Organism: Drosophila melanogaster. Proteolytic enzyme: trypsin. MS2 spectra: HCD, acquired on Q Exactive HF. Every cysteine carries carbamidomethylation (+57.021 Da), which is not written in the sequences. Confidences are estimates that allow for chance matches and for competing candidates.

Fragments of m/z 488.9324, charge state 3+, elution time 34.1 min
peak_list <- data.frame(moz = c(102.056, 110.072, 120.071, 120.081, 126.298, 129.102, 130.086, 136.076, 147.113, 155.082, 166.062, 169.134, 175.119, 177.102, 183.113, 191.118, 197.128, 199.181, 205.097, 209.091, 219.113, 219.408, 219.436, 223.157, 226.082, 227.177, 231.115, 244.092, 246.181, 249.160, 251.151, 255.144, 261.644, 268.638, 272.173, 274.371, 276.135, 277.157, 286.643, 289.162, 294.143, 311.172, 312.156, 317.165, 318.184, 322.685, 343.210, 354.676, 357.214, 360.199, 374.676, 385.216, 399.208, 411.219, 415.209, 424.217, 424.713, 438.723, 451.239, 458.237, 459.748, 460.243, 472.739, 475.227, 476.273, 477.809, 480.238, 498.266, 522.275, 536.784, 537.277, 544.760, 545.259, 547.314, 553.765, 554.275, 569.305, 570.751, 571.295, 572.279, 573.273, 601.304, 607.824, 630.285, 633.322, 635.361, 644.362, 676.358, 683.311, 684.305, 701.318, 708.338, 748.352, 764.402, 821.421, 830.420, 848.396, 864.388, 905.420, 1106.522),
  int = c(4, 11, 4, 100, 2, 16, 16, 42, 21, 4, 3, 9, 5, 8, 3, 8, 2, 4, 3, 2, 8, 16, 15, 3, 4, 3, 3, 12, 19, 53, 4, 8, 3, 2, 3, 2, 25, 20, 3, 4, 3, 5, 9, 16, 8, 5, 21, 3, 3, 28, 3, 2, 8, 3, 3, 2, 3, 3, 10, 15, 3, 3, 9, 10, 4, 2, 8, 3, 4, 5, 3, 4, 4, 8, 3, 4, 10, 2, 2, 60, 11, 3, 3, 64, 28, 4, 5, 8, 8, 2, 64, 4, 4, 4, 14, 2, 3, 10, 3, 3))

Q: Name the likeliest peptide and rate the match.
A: LHRLDEGPATEVK
Reliability: confident

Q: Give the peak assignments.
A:
m/z 102.056: immonium E
m/z 110.072: immonium H
m/z 129.102: y1-H2O+
m/z 130.086: y1-NH3+
m/z 147.113: y1+
m/z 223.157: a2+
m/z 246.181: y2+
m/z 251.151: b2+
m/z 318.184: b5++
m/z 322.685: y6++
m/z 357.214: y3-H2O+
m/z 411.219: b7++
m/z 451.239: b8-NH3++
m/z 459.748: b8++
m/z 476.273: y4+
m/z 536.784: b10-H2O++
m/z 537.277: b10-NH3++
m/z 547.314: y5+
m/z 601.304: b11-H2O++
m/z 607.824: y11++
m/z 635.361: b5+
m/z 644.362: y6+
m/z 676.358: y12++
m/z 764.402: b6+
m/z 821.421: b7+
m/z 830.420: y8+